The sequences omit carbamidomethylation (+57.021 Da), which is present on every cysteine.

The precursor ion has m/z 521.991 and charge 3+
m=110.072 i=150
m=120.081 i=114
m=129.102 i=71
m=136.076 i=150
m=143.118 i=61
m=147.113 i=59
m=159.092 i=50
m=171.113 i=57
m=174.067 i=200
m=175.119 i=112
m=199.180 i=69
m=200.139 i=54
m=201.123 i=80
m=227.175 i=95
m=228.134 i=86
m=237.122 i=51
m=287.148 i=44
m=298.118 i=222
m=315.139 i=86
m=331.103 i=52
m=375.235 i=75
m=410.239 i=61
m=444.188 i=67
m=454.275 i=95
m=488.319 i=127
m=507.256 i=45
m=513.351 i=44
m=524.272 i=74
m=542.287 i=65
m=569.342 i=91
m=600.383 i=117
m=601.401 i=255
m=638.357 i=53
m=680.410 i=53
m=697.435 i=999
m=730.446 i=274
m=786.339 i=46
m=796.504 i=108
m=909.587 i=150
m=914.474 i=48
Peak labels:
147.11  y1
513.35  y4
600.38  y5
697.44  y6
796.50  y7
909.59  y8
171.11  b2
228.13  b3
129.10  y1-H2O
680.41  y6-NH3
638.36  b7-NH3
143.12  a2
200.14  a3
199.18  int IL-CO
201.12  int SI
227.18  int IL
454.28  int PSLR
Peptide: LGGINSILVPSLRPK 0.99
PTMs: none | Formula: C71H126N20O19 | Monoisotopic mass: 1562.9508 Da | Matched intensity: 48% | Cleavages seen: 8 of 14 | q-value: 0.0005 | Observed mass: 1562.951 Da | Order taken from the database: L1-G2, I4-I7, L12-P14

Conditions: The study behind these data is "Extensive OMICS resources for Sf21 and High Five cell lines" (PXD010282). Organisms in this study: Spodoptera frugiperda and Trichoplusia ni. Enzyme: trypsin. Peaks come from MaxQuant's processed lists, in which most multiply charged fragments are given as 1+.